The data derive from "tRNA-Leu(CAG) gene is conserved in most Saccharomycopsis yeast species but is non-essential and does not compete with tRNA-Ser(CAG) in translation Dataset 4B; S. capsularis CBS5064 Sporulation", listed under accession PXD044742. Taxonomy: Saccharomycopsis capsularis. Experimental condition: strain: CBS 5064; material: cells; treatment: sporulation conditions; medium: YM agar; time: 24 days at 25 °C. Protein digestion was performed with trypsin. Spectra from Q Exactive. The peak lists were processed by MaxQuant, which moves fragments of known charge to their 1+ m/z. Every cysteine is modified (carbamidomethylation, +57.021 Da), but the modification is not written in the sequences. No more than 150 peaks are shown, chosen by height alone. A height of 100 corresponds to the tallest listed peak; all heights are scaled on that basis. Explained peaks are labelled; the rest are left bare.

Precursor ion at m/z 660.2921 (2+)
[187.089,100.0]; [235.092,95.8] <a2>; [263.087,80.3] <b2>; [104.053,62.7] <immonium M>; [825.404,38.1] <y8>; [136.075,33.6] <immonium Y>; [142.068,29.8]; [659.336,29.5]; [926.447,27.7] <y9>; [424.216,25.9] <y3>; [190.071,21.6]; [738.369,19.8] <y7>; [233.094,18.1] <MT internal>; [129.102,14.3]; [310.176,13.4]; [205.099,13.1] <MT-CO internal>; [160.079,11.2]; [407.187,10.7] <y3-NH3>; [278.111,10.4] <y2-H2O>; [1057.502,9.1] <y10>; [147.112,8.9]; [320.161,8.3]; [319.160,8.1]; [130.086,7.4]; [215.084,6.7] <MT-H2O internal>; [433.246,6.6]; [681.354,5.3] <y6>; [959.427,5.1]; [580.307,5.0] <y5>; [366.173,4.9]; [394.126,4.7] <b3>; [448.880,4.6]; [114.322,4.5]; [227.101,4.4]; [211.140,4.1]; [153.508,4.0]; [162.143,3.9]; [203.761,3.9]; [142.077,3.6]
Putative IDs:
#1 MMMTSGTGVKYN 99%
Theoretical neutral mass: 1318.5720 Da
Error: -1.8 ppm
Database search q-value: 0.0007
Termini: one end was not made by the enzyme
Order not fixed by the main ion series: G8-V9, K10-N12